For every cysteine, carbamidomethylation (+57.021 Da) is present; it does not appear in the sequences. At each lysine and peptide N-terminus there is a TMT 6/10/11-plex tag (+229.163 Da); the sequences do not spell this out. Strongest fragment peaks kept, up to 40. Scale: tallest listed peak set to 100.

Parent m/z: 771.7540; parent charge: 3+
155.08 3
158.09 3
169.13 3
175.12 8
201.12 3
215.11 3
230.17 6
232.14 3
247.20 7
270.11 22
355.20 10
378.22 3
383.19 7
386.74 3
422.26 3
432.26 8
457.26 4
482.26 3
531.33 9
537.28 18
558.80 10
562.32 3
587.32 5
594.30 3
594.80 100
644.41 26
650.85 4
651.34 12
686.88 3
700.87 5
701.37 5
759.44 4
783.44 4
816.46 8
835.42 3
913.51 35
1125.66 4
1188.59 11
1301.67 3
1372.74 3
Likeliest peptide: W(+31.99)RPVASDDIVPGDIVSIGR, probability 0.90
Calculated mass: 2312.2327 Da
Bonds covered: 11 of 18
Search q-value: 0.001
Protein: Endoplasmic reticulum transmembrane helix translocase (Atp13a1, Q9EPE9)
Species: Mus musculus
Neutral mass: 2312.240 Da
Explained peaks:
- 155.08: int PG
- 158.09: y(1)-NH3
- 175.12: y(1)
- 201.12: int SI
- 215.11: y(2)-NH3
- 230.17: whole tag
- 232.14: y(2)
- 270.11: int PGD
- 355.20: int PVAS
- 383.19: int PGDI
- 432.26: y(4)
- 457.26: y(9)++
- 482.26: int PGDIV
- 531.33: y(5)
- 537.28: b(7)++
- 587.32: b(2)-NH3
- 594.80: b(8)++
- 644.41: y(6)
- 651.34: b(9)++
- 700.87: b(10)++
- 701.37: b(10)++ iso1
- 759.44: y(7)
- 783.44: b(4)-NH3
- 816.46: y(8)
- 835.42: b(13)++
- 913.51: y(9)
- 1125.66: y(11)
- 1188.59: b(8)
- 1301.67: b(9)

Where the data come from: The sample under study is from Mus musculus. For digestion, trypsin was used. Instrument = Q Exactive; fragmentation = HCD.